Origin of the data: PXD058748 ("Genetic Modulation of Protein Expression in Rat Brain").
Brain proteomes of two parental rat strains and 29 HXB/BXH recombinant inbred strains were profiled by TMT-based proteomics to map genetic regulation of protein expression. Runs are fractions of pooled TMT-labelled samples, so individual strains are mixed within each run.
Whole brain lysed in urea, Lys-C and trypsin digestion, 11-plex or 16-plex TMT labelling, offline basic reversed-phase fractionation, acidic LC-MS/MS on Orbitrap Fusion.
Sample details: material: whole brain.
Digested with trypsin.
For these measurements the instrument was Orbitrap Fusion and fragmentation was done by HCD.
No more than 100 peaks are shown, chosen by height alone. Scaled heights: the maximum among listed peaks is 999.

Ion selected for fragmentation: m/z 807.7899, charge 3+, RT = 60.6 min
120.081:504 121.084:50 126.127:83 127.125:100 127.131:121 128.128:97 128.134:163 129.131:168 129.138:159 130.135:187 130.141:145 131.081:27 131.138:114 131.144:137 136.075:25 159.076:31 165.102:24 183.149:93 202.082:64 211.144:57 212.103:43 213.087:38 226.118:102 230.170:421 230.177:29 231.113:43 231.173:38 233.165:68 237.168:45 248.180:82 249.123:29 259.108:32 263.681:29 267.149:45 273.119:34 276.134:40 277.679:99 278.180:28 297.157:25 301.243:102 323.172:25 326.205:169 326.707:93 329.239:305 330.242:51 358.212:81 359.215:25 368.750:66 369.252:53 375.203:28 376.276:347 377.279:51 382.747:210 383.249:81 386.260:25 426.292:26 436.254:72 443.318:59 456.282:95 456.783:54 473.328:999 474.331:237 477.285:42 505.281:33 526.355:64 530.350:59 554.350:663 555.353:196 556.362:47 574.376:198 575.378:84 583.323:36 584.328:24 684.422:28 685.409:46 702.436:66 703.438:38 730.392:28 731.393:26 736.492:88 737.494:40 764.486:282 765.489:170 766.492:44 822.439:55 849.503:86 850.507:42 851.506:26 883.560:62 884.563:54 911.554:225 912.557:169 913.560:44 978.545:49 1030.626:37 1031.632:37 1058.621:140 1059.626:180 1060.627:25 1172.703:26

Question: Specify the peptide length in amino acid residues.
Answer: Number of residues: 17.

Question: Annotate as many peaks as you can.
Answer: imm(F) at 120.081, imm(F) isotope at 121.084, tag reporter at 126.127, tag reporter at 127.125, tag reporter at 127.131, tag reporter at 128.128, tag reporter at 128.134, tag reporter at 129.131, tag reporter at 129.138, tag reporter at 130.135, tag reporter at 130.141, int(SA-CO) at 131.081, tag reporter at 131.138, tag reporter at 131.144, int(SA) at 159.076, int(PL-CO) at 183.149, int(NS) at 202.082, int(PL) at 211.144, int(PQ) at 226.118, whole tag at 230.170, whole tag isotope at 231.173, y2 2+ at 237.168, int(NSA) at 273.119, int(FQ) at 276.134, a1 at 301.243, int(PQP) at 323.172, b1 at 329.239, b1 isotope at 330.242, int(PLF) at 358.212, int(PLF) isotope at 359.215, int(FIN) at 375.203, y1 at 376.276, y1 isotope at 377.279, b2 at 426.292, int(PQPL) at 436.254, y2 at 473.328, y2 isotope at 474.331, int(PLFF) at 505.281, a3 at 526.355, b3 at 554.350, b3 isotope at 555.353, y3-H2O at 556.362, y3 at 574.376, y3 isotope at 575.378, int(PQPLF) at 583.323, int(PQPLF) isotope at 584.328, y4-H2O at 684.422, y4-NH3 at 685.409, y4 at 702.436, y4 isotope at 703.438, int(PQPLFF) at 730.392, int(PQPLFF) isotope at 731.393, a5 at 736.492, a5 isotope at 737.494, b5 at 764.486, b5 isotope at 765.489, b5 2nd isotope at 766.492, y5 at 849.503, y5 isotope at 850.507, y5 2nd isotope at 851.506, a6 at 883.560, a6 isotope at 884.563, b6 at 911.554, b6 isotope at 912.557, b6 2nd isotope at 913.560, y6 at 978.545, a7 at 1030.626, a7 isotope at 1031.632, b7 at 1058.621, b7 isotope at 1059.626, b7 2nd isotope at 1060.627

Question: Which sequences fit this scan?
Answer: [TMT6plex]-VPQPLFFINSAEFQTPK[TMT6plex]
Certainty: confident, 99%

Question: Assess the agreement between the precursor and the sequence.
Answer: Calculation gives m/z 807.7909, hence an error of -1.3 ppm.

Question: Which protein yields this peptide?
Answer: Platelet-activating factor acetylhydrolase (Pla2g7, A0A8I6GE94), residues 326 to 342.

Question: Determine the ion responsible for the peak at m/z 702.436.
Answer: The peak at m/z 702.436 is y4: the last 4 residues (QTPK), charge 1+.

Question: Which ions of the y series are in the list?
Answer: y1, y2, y3, y4, y5 and y6.